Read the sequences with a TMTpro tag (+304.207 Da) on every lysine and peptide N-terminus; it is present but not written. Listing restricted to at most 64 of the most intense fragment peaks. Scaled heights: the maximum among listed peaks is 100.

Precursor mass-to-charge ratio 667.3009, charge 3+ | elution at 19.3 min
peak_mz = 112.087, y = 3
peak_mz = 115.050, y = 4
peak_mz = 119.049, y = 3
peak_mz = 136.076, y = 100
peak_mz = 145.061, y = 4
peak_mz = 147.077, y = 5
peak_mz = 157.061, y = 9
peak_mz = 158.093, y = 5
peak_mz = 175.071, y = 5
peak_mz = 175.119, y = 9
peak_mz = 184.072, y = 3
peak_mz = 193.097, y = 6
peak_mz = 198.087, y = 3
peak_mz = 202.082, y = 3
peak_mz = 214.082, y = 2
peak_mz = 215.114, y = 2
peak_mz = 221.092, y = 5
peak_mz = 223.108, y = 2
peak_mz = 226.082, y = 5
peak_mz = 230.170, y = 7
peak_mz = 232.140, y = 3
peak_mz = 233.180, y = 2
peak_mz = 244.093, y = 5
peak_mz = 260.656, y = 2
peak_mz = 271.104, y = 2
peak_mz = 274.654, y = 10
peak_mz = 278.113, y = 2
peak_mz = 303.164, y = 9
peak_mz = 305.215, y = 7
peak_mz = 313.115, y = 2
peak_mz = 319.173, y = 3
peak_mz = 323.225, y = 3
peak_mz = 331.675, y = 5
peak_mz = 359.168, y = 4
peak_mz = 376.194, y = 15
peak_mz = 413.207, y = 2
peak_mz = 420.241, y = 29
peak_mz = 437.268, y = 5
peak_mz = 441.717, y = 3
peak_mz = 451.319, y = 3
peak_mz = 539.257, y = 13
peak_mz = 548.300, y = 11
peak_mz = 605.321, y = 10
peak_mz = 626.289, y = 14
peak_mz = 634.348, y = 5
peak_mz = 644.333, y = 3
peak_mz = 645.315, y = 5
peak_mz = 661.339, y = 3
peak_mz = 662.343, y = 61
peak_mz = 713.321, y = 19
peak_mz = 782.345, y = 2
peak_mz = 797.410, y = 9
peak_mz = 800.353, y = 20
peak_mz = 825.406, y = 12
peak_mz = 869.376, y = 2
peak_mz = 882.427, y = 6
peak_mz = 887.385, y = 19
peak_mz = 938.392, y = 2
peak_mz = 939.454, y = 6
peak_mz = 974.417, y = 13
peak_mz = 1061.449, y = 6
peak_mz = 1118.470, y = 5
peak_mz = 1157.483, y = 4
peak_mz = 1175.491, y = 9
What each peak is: 136.076 [imm Y], 662.343 [b4], 420.241 [b1], 800.353 [y8], 713.321 [y7], 887.385 [y9], 376.194 [y4], 626.289 [y6], 539.257 [y5], 974.417 [y10], 825.406 [b5], 548.300 [b2], 605.321 [b3], 157.061 [SS-18 internal], 1175.491 [y13], 175.119 [y1], 797.410 [a5], 305.215 [cleaved tag], 1061.449 [y11], 193.097 [GY-28 internal], 882.427 [b6], 939.454 [b7], 634.348 [a4], 645.315 [b4-17], 147.077 [SS-28 internal], 175.071 [SS internal], 1118.470 [y12], 221.092 [GY internal], 158.093 [y1-17], 115.050 [GG internal], 145.061 [GS internal], 1157.483 [y13-18], 359.168 [y4-17], 202.082 [GGS internal], 184.072 [GGS-18 internal], 112.087 [imm R-17], 644.333 [b4-18], 232.140 [y2], 319.173 [y3], 278.113 [GGY internal], 215.114 [y2-17], 782.345 [y8-18], 869.376 [y9-18]
Leading candidate: N(deam)QGGYGGSSSSSSYGSGR
Confidence: secure, 98%
Not ruled out: none in contention
Modified residues: deamidation on N1
Formula: C74[13C]7H123N23[15N]2O34
Error: -1.6 ppm
Explained intensity: 86%
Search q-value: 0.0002
Order not shown by the fragments: none

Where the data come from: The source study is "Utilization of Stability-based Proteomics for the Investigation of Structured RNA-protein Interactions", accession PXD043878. The sample originates from Homo sapiens. The sample: strain: LNCaP; material: nuclear lysate. Digested with trypsin. The measurements used Orbitrap Exploris 480 as the mass spectrometer and HCD for fragmentation.